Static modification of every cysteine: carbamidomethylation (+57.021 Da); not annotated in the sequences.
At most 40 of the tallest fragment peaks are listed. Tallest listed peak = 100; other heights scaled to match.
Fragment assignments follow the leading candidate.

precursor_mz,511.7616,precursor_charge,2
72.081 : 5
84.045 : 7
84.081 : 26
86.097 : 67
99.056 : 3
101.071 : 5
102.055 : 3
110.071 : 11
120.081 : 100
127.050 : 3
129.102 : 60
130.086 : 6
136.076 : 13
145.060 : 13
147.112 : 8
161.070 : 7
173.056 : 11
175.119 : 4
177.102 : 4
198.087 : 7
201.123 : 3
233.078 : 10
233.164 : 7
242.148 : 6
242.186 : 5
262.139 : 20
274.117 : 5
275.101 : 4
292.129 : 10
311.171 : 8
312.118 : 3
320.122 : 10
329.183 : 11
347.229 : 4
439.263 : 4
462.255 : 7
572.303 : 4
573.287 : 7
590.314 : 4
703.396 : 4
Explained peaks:
147.112  y1
347.229  y3
703.396  y6
173.056  b2
320.122  b3
129.102  y1-H2O
130.086  y1-NH3
145.060  a2
292.129  a3
201.123  IS internal
242.148  LQ internal
311.171  QIS-H2O internal
329.183  QIS internal
84.045  imm Q-NH3
84.081  imm K-NH3
86.097  imm L/I
101.071  imm Q
120.081  imm F
ID: GDFDLQISK (moderate); alternatively GDFLDQISK (very low)
The peaks leave doubt about the order of one residue pair.
Observed mass: 1021.509 Da

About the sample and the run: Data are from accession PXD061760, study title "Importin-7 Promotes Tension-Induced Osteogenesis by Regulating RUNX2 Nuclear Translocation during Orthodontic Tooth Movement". Species: Rattus norvegicus. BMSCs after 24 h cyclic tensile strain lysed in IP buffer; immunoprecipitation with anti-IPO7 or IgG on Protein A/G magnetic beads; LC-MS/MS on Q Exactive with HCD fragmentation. Sample details: material: bone marrow mesenchymal stem cells (lysate); pull-down: anti-IPO7 antibody; extract: immunoprecipitate. Proteins were digested with trypsin. Instrument: Q Exactive. Where isotope peaks gave a fragment's charge, it was converted to its singly charged m/z.